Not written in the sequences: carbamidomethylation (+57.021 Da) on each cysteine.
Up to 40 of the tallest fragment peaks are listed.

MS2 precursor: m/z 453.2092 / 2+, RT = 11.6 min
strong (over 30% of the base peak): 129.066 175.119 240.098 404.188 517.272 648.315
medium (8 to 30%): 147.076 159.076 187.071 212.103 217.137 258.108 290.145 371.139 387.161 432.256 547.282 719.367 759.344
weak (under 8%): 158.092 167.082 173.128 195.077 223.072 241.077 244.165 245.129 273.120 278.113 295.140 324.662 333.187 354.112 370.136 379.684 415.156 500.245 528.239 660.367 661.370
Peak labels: 175.119 [y1 +R], 290.145 [y2 +D], 404.188 [y3 +N], 517.272 [y4 +I], 648.315 [y5 +M], 324.662 [y5^2+], 258.108 [b2 +EQ], 158.092 [y1-NH3], 273.120 [y2-NH3], 387.161 [y3-NH3], 500.245 [y4-NH3], 759.344 [y6-NH3], 379.684 [y6-H2O^2+], 240.098 [b2-H2O], 371.139 [b3-H2O]
Likeliest peptide: EQMINDR [very high]
Modifications: none
Elemental formula: C35H60N12O14S
Monoisotopic mass: 904.4073 Da
Precursor mass error: -3.8 ppm
Matched intensity: 63%
Protein: Anaphase-promoting complex subunit CDC26 (CDC26, Q8NHZ8)
Position in protein: 58-64
Taxon: Homo sapiens
Order not fixed by the main ion series: E1-Q2

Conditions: Taxon: Homo sapiens. Sample details: treatment: bait: KAT6A-P300 fusion. The peptides result from digestion with trypsin. Data were collected with HCD fragmentation on Orbitrap Exploris 480.